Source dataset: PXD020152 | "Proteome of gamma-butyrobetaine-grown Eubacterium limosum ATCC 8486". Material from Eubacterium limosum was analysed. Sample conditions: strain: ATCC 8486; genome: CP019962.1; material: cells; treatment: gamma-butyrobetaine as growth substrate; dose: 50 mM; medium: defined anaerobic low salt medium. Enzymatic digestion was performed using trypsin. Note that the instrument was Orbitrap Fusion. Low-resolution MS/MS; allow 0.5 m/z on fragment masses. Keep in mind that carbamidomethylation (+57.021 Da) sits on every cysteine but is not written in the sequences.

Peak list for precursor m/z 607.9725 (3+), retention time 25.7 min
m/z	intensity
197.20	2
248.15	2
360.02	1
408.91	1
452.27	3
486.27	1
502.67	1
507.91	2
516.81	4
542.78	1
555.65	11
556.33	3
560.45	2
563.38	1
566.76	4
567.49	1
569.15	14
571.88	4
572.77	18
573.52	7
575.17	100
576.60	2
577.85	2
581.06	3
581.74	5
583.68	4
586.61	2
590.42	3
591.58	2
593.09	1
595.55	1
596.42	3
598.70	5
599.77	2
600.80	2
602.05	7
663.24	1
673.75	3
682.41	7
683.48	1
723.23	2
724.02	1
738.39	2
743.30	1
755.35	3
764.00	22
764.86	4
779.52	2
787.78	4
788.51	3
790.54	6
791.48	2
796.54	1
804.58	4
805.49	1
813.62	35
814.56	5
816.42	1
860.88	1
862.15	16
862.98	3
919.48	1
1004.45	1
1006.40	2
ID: VPVYYGHSESINVETK
Match confidence: 99%
Alternative assignments: -
Elemental formula: C82H124N20O27
Monoisotopic mass: 1820.8945 Da
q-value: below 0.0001
Protein match: Aspartate-semialdehyde dehydrogenase (asd, A0ABT5UM82)
Position in protein: 231-246
Neutral mass: 1820.896 Da
Order taken from the database: Y5-G6, S10-I11, N12-E14, T15-K16
Labelled peaks:
ion	m/z
y15^3+	575.17
y14^2+	813.62
y13^2+	764.00
y10^2+	572.77
y15^2+	862.15
y15-18^3+	569.15
y12^2+	682.41
y7	790.54
b9^2+	516.81
y5	590.42
b8^2+	452.27
y2	248.15
y9	1006.40
y7 iso1	791.48